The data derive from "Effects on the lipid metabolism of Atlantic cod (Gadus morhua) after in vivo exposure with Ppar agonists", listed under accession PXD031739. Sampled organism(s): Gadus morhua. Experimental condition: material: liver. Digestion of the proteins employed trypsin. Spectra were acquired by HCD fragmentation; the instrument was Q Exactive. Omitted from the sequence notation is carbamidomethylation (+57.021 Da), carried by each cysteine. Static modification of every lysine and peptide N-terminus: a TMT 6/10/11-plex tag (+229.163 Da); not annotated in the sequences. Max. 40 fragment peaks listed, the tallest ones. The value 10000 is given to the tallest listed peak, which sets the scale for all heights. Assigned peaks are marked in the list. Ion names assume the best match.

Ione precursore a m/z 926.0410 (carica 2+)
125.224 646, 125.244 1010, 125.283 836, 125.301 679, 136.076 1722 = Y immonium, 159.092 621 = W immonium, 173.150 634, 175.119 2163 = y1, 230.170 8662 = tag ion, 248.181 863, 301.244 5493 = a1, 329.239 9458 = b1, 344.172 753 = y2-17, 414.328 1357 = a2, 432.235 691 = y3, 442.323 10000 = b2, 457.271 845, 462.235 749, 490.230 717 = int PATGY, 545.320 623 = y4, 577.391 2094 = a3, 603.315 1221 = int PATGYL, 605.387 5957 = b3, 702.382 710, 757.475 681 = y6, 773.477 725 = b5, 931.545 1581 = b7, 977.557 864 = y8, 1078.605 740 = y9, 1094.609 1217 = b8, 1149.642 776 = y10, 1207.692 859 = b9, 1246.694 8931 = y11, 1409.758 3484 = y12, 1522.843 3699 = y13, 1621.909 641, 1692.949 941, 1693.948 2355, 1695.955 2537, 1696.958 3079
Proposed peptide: VLYPATGYLVLAWR (very strong, 99%)
Elemental formula: C88[13C]4H140N19[15N]O20
Calculated mass: 1850.0657 Da
Error: +0.9 ppm
Intensity explained: 82%
Backbone bonds with an ion: 12 of 13
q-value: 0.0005
Precursor neutral mass: 1850.067 Da
Residues whose order the peaks leave open: A12-W13